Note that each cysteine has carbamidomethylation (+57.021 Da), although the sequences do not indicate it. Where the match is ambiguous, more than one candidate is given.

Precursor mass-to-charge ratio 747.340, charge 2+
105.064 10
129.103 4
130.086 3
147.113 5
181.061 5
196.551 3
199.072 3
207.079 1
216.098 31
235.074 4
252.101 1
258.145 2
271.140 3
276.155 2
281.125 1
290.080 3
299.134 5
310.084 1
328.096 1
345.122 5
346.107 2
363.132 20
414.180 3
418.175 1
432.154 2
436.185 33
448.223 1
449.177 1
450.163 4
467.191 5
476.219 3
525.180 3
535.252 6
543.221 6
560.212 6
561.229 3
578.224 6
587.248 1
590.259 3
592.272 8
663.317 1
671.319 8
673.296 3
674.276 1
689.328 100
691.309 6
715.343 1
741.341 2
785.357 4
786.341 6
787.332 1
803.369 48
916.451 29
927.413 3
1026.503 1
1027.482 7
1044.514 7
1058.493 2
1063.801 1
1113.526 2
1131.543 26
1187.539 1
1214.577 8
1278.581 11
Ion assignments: 147.11 y1 +K, 276.16 y2 +E, 436.19 y3 +C, 535.25 y4 +V, 592.27 y5 +G, 689.33 y6 +P, 803.37 y7 +N, 916.45 y8 +I, 1044.51 y9 +Q, 1131.54 y10 +S, 1278.58 y11 +M(+15.99), 216.10 b2 +SQ, 363.13 b3 +M(+15.99), 450.16 b4 +S, 578.22 b5 +Q, 691.31 b6 +I, 1058.49 b10, 129.10 y1-18, 130.09 y1-17, 258.15 y2-18, 418.18 y3-18, 671.32 y6-18, 785.36 y7-18, 786.34 y7-17, 1026.50 y9-18, 1027.48 y9-17, 1113.53 y10-18, 1214.58 y11-64, 199.07 b2-17, 299.13 b3-64, 345.12 b3-18, 346.11 b3-17, 432.15 b4-18, 560.21 b5-18, 673.30 b6-18, 674.28 b6-17, 787.33 b7-18, 715.34 p-64^2, 207.08 internal M(+15.99)S-28, 235.07 internal M(+15.99)S, 290.08 internal CE, 414.18 internal PGVC, 476.22 internal M(+15.99)SQI, 543.22 internal PGVCE
Ranked matches: {"SQM(+15.99)SQINPGVCEK": "99%"}
Theoretical neutral mass: 1492.6650 Da | Share of listed intensity explained: 90% | Cleavages seen: 11 of 12 | Protein: 6-phosphofructo-2-kinase domain-containing protein (SMACR_03247, A0A8S9A1F6) | Position in protein: 355-367 | Organism: Sordaria macrospora | Precursor neutral mass: 1492.665 Da | Order taken from the database: S1-Q2

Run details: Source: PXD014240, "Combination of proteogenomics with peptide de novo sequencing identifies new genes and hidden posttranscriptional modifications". Sample: Sordaria macrospora. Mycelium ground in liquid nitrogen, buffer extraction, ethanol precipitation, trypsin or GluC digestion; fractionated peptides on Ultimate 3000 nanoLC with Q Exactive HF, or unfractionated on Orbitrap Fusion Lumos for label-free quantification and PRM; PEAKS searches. Experimental condition: strain: R19027 (wild type); genotype: wild type; genome: PRJNA391581; material: mycelium; time: 7 days; medium: BMM liquid medium; method: trypsin digestion, pH 8. Enzyme: trypsin.